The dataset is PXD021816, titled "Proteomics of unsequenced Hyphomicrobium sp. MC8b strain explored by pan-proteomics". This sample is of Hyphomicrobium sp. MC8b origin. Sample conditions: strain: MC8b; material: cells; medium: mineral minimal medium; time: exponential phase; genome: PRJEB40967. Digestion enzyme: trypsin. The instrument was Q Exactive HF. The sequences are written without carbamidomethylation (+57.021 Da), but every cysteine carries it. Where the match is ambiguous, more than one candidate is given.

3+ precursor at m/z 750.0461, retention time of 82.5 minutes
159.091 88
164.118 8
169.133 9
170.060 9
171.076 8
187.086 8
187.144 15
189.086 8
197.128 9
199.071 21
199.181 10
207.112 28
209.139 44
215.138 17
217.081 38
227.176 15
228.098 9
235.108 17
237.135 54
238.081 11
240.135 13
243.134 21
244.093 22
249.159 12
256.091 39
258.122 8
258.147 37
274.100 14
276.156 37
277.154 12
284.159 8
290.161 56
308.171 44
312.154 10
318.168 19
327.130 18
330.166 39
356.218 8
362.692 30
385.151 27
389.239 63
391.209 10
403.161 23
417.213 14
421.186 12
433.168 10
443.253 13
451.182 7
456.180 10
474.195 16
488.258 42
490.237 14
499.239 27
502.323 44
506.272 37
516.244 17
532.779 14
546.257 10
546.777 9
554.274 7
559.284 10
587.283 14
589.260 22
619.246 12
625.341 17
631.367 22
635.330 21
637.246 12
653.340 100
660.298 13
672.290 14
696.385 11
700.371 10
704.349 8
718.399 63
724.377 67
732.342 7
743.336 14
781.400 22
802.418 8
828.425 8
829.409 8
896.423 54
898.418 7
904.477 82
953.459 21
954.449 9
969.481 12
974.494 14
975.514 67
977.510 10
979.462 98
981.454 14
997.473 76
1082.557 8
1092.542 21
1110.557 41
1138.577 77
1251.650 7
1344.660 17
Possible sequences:
1) HVAPTFAGDTIYAWSEIIEK - likely, 65%
2) HVAPTFAGDTIYAWSEILEK - long shot, 30%
Leucine and isoleucine cannot be told apart here.
Labelled peaks (first sequence):
imm W: 159.091
int TI-CO: 187.144
int DT-CO: 189.086
int TI-H2O: 197.128
int DT-H2O: 199.071
int II-CO: 199.181
int YA-CO: 207.112
a2: 209.139
int TI: 215.138
int DT: 217.081
int II: 227.176
int YA: 235.108
b2: 237.135
int EI: 243.134
int AGD: 244.093
int IY-CO: 249.159
int AW: 258.122
y2-H2O: 258.147
y2: 276.156
int IY: 277.154
b3-H2O: 290.161
b3: 308.171
int DTI-H2O: 312.154
b6-H2O(2+): 318.168
int DTI: 330.166
int EII: 356.218
b7(2+): 362.692
int WSE-H2O: 385.151
y3: 389.239
int WSE: 403.161
int APTF: 417.213
int YAW: 421.186
int SEII: 443.253
int AWSE: 474.195
y8(2+): 488.258
b10-H2O(2+): 490.237
b10(2+): 499.239
y4: 502.323
b5: 506.272
int WSEI: 516.244
b11-H2O(2+): 546.777
int PTFAGD: 589.260
a6: 625.341
y5: 631.367
b6-H2O: 635.330
b6: 653.340
a7: 696.385
y6: 718.399
b7: 724.377
b8: 781.400
b9: 896.423
y7: 904.477
a10: 969.481
y8: 975.514
b10-H2O: 979.462
b10: 997.473
a11: 1082.557
b11-H2O: 1092.542
b11: 1110.557
y9: 1138.577
b13: 1344.660